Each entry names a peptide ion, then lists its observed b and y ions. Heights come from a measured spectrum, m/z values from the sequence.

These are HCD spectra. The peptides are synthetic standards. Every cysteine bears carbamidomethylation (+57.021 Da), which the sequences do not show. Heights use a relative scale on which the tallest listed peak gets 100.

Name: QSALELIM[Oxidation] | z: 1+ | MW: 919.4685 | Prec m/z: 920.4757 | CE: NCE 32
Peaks
> 166.053;100 <y1>
> 216.098;54 <b2>
> 279.137;100 <y2>
> 287.135;72 <b3>
> 392.221;32 <y3>
> 400.219;44 <b4>
> 521.264;11 <y4>
> 529.262;92 <b5>
> 634.348;7 <y5>
> 642.346;53 <b6>
> 755.430;8 <b7>
//

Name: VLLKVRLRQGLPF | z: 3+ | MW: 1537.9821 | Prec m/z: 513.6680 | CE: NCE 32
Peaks
> 213.160;8 <b2>
> 263.139;14 <y2>
> 543.333;4 <y9^2>
> 582.390;3 <b10^2>
> 607.380;20 <y10^2>
> 638.932;18 <b11^2>
> 663.922;100 <y11^2>
> 720.464;41 <y12^2>
//

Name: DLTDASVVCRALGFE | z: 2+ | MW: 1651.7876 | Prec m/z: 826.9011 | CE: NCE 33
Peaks
> 148.060;47 <y1>
> 229.118;53 <b2>
> 295.129;30 <y2>
> 330.166;18 <b3>
> 352.150;11 <y3>
> 445.193;21 <b4>
> 516.230;13 <b5>
> 559.269;4 <b10^2>
> 603.262;5 <b6>
> 692.373;21 <y6>
> 852.403;66 <y7>
> 951.472;100 <y8>
> 1050.540;41 <y9>
> 1117.531;10 <b10>
> 1137.572;78 <y10>
> 1188.568;16 <b11>
> 1208.609;35 <y11>
> 1301.652;35 <b12>
> 1323.636;33 <y12>
> 1358.673;19 <b13>
> 1424.684;13 <y13>
//

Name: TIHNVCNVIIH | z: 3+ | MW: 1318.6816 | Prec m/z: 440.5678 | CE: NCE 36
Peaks
> 156.077;100 <y1>
> 215.139;1 <b2>
> 233.624;2 <b4^2>
> 269.161;53 <y2>
> 283.158;1 <b5^2>
> 352.198;24 <b3>
> 382.245;14 <y3>
> 420.195;2 <b7^2>
> 466.241;26 <b4>
> 481.313;4 <y4>
> 565.309;20 <b5>
> 595.356;2 <y5>
> 725.340;4 <b6>
> 839.383;2 <b7>
//

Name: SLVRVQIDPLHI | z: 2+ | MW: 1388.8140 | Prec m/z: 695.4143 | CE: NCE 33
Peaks
> 132.102;2 <y1>
> 201.123;6 <b2>
> 269.161;81 <y2>
> 382.245;4 <y3>
> 456.269;6 <b8^2>
> 479.298;26 <y4>
> 504.795;7 <b9^2>
> 555.361;2 <b5>
> 594.325;2 <y5>
> 629.867;14 <b11^2>
> 683.420;5 <b6>
> 796.504;6 <b7>
> 911.531;100 <b8>
> 1008.584;6 <b9>
> 1121.668;82 <b10>
//

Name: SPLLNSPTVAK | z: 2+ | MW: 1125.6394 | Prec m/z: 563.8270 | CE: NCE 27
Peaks
> 147.113;8 <y1>
> 185.092;34 <b2>
> 218.150;15 <y2>
> 298.176;59 <b3>
> 317.218;4 <y3>
> 411.260;20 <b4>
> 418.266;1 <y4>
> 471.785;5 <y9^2>
> 515.319;17 <y5>
> 520.311;53 <y10^2>
> 525.303;8 <b5>
> 602.351;28 <y6>
> 612.335;4 <b6>
> 716.394;100 <y7>
> 810.436;2 <b8>
> 829.478;75 <y8>
> 909.504;3 <b9>
> 942.562;42 <y9>
> 980.541;2 <b10>
> 1039.615;1 <y10>
//